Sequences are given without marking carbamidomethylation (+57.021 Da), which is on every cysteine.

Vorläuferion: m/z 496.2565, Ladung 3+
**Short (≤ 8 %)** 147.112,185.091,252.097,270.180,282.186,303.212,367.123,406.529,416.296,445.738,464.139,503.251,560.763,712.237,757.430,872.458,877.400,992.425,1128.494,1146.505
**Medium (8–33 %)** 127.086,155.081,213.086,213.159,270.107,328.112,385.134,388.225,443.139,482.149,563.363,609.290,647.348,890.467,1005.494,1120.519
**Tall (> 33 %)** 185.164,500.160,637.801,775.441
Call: VIGPDDDPDFLRK, 99%
Chemical formula: C66H103N17O22; Precursor mass error: +0.9 ppm; Intensity explained: 87%; Cleavages seen: 10 of 12; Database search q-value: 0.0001; Protein's organism: Mycolicibacterium smegmatis; Order not fixed by the main ion series: V1-I2, P8-D9
Peaks accounted for: 127.086 -> internal GP-CO; 147.112 -> y1; 155.081 -> internal GP; 185.091 -> internal PD-CO; 185.164 -> a2; 213.086 -> internal PD; 213.159 -> b2; 270.107 -> internal GPD; 270.180 -> b3; 282.186 -> y4++; 303.212 -> y2; 328.112 -> internal PDD; 385.134 -> internal GPDD; 388.225 -> y6++; 406.529 -> y10+++; 416.296 -> y3; 443.139 -> internal PDDD; 445.738 -> y7++; 503.251 -> y8++; 560.763 -> y9++; 563.363 -> y4; 609.290 -> y10++; 637.801 -> y11++; 757.430 -> y6-H2O; 775.441 -> y6; 872.458 -> y7-H2O; 890.467 -> y7; 1005.494 -> y8; 1120.519 -> y9

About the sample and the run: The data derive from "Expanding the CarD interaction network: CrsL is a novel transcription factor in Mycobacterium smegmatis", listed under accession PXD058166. The sample analysed here came from Mycolicibacterium smegmatis. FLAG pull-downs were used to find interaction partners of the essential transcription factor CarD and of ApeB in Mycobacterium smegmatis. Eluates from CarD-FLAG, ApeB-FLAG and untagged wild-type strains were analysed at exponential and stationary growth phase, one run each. Experimental condition: material: cells; genotype: ApeB-FLAG; treatment: anhydrotetracycline induction; dose: 10 ng/mL anhydrotetracycline; time: stationary phase (24 h); medium: Middlebrook 7H9 with 0.2% glycerol and 0.05% Tween 80; extract: anti-FLAG immunoprecipitation eluate. enzyme=trypsin. The peptide ions were fragmented by HCD; the mass spectrometer was Orbitrap Fusion Lumos.